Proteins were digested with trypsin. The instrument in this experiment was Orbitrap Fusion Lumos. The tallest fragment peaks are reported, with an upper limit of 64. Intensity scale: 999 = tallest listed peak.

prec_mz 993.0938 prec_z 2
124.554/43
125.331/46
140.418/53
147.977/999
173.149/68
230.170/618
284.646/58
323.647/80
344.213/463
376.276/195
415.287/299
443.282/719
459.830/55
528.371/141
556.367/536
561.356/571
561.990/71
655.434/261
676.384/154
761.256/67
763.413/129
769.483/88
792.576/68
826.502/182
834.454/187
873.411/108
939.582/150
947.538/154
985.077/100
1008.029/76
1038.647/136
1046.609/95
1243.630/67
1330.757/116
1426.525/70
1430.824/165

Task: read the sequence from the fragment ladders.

The precursor appears at m/z 993.0938 with charge 2+; its neutral mass is 1984.173 Da.

y series (read from the C-terminus; start 19.018, water plus a proton):
y1 376.276: +357.258 = K(+229.16)
y3 561.356: +185.080 = a gap that fits A + N, or G + Q (order open)
y4 676.384: +115.028 = D
y5 763.413: +87.029 = S
y6 834.454: +71.041 = A
y7 947.538: +113.084 = L/I
y8 1046.609: +99.071 = V
y? 1330.757: +284.148 = a gap that fits Q + R (order open)
Step from the final y ion to the whole peptide (MH+): 654.42 = residues not identified by this step

Series: b; read from: N-terminus; start: a proton (1.007):
b1 344.213: +343.206 = N with the terminal +229.16
b2 443.282: +99.069 = V
b3 556.367: +113.085 = L/I
b4 655.434: +99.067 = V
b5 769.483: +114.049 = N
b6 826.502: +57.019 = G
b7 939.582: +113.080 = L/I
b8 1038.647: +99.065 = V

Sequence with mass gaps: [+229.1629]-NVLVNGLVLASD[gap 185.080]K[+229.1629]. L = Leu or Ile.

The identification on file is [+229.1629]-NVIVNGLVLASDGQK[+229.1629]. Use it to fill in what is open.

185.080: GQ, 185.080 by calculation
The peptide's calculated mass is 1984.172 Da.

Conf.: high
Peak labels: 376.276 y1, 561.356 y3, 676.384 y4, 763.413 y5, 834.454 y6, 947.538 y7, 1046.609 y8, 1330.757 y11, 344.213 b1, 443.282 b2, 556.367 b3, 655.434 b4, 769.483 b5, 826.502 b6, 939.582 b7, 1038.647 b8, 415.287 a2, 528.371 a3, 230.170 tag ion